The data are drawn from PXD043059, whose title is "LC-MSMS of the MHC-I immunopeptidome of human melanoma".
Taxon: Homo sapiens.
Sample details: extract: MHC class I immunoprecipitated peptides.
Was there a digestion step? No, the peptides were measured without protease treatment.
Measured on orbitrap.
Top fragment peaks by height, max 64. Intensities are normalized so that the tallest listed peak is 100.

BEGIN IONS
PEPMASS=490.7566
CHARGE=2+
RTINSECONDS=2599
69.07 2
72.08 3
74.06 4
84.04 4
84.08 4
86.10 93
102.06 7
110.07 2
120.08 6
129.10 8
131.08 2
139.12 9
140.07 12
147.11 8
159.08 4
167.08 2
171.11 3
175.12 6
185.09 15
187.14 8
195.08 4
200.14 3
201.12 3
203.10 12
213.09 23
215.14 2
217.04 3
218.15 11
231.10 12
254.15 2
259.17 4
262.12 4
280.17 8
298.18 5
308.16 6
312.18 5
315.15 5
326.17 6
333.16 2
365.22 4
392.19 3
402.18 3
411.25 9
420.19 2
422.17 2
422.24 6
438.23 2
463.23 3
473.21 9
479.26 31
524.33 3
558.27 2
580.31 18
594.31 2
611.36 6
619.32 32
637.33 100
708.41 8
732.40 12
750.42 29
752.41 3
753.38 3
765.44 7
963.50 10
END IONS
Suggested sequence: ETIGTGGFAK (0.99)
Mods: none
Molecular formula: C43H69N11O15
Calculated mass: 979.4975 Da
Mass error: +1.2 ppm
Intensity explained: 73%
Backbone bonds with an ion: 8 of 9
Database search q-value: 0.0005
Species: Homo sapiens
Observed mass: 979.499 Da
Residues whose order the peaks leave open: E1-T2
Fragment matches: Imm-T at 74.06; Imm-E-H2O at 84.04; Imm-K-NH3 at 84.08; Imm-L/I at 86.10; a1 at 102.06; Imm-F at 120.08; y1-H2O at 129.10; internal-GT-CO at 131.08; y1 at 147.11; internal-GT at 159.08; internal-IG at 171.11; internal-TI-CO at 187.14; y2-H2O at 200.14; y2-NH3 at 201.12; a2 at 203.10; b2-H2O at 213.09; internal-TI at 215.14; y2 at 218.15; b2 at 231.10; internal-GGF at 262.12; b3-H2O at 326.17; internal-GGFA at 333.16; y3 at 365.22; y4 at 422.24; y5 at 479.26; y6 at 580.31; y7-H2O at 619.32; y7 at 637.33; y8-H2O at 732.40; y8 at 750.42